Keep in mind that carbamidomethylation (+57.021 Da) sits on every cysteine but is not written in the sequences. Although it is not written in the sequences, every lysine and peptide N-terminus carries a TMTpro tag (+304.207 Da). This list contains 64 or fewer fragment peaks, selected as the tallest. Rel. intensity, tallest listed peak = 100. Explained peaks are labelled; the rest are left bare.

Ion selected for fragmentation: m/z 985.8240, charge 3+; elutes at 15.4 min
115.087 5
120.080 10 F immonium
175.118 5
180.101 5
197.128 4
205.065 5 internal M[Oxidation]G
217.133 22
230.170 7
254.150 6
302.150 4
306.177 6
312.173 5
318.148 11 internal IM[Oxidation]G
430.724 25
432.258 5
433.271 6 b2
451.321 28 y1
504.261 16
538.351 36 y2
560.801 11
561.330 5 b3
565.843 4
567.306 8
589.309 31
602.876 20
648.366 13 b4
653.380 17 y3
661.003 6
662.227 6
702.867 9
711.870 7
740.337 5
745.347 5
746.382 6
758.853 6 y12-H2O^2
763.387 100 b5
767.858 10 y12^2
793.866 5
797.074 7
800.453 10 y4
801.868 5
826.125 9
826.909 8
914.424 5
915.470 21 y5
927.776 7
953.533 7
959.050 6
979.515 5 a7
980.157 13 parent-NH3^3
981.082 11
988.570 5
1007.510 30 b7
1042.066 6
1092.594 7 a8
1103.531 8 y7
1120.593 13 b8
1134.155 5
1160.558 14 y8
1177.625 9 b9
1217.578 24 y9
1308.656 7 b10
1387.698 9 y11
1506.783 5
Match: AGQSDPFLGMIM[Oxidation]GLGGGMDFDSK [strong, 95%]
Mods: oxidation on M12; Calculated mass: 2954.4473 Da; Error: +1.0 ppm; Intensity explained: 56%; Cleavages seen: 18 of 22; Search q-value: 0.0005; Species: Homo sapiens; Measured neutral mass: 2954.450 Da; Order not shown by the fragments: A1-G2, P6-F7, G13-L14, G17-M18

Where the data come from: The sample material stems from Homo sapiens. Experimental condition: run type: fraction series; material: spinal cord tissue; extract: high-pH reversed-phase peptide fraction; fraction: 06. The digesting enzyme was trypsin. The mass spectrometer used was Orbitrap Astral, with HCD as the fragmentation method.